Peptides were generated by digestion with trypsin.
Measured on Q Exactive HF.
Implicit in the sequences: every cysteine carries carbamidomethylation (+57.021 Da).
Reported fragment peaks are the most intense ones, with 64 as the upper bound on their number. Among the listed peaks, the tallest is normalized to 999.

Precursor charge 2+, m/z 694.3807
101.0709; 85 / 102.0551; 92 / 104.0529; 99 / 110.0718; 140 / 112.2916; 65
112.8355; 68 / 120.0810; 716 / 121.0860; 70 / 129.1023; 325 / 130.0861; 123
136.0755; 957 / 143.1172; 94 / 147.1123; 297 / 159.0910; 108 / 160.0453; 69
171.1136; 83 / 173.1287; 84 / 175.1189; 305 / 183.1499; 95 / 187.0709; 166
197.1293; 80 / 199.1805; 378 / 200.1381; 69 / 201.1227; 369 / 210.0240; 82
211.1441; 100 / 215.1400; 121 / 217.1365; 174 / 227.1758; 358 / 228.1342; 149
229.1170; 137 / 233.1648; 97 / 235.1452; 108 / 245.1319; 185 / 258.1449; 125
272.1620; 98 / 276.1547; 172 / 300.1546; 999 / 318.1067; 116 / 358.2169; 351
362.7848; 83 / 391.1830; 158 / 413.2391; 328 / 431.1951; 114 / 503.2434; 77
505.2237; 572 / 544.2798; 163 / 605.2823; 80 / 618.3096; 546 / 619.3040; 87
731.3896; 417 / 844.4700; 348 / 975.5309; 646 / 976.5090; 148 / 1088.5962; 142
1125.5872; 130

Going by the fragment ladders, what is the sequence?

With a charge of 2+, the precursor at m/z 694.3807 amounts to 1386.747 Da as a neutral molecule.

From the C-terminus, the y series, with water plus one proton (19.018) as its origin:
y1 147.1123: +128.0945 = K
y2 276.1547: +129.0424 = E
y3 391.1830: +115.0283 = D
y4 505.2237: +114.0407 = N
y5 618.3096: +113.0859 = L/I
y6 731.3896: +113.0800 = L/I
y7 844.4700: +113.0804 = L/I
y9 1088.5962: +244.1262 = perhaps F + P, or L/I + M (order unknown)
What is left from the last y ion to MH+: 299.16 = perhaps L/I + W (order unknown)

The b ions, taken from the N-terminus, build up from a proton (1.007):
b 187.0709: +186.0636 = perhaps W, or A + D, or E + G (order unknown)
b 300.1546: +113.0837 = L/I
b 413.2391: +113.0845 = L/I
b 544.2798: +131.0407 = M

Combined: [gap 186.0636]LLMLLLNDEK. These steps give only the mass of each gap. Read L as L or I.

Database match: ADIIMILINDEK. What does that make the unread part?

186.0636: AD, 186.064 by calculation
Whole peptide: calculated 1386.743 Da, measured 1386.747.

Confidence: 99%
Labelled peaks: {"102.0551": "E immonium", "104.0529": "M immonium", "129.1023": "y1-H2O", "130.0861": "y1-NH3", "147.1123": "y1", "187.0709": "b2", "199.1805": "int II-CO", "200.1381": "int IN-CO", "201.1227": "int DI-CO", "217.1365": "int IM-CO", "227.1758": "int II", "228.1342": "int IN", "229.1170": "int DI", "245.1319": "int IM", "258.1449": "y2-H2O", "272.1620": "a3", "276.1547": "y2", "300.1546": "b3", "358.2169": "int IIM", "391.1830": "y3", "413.2391": "b4", "505.2237": "y4", "544.2798": "b5", "618.3096": "y5", "731.3896": "y6", "844.4700": "y7", "1088.5962": "y9"}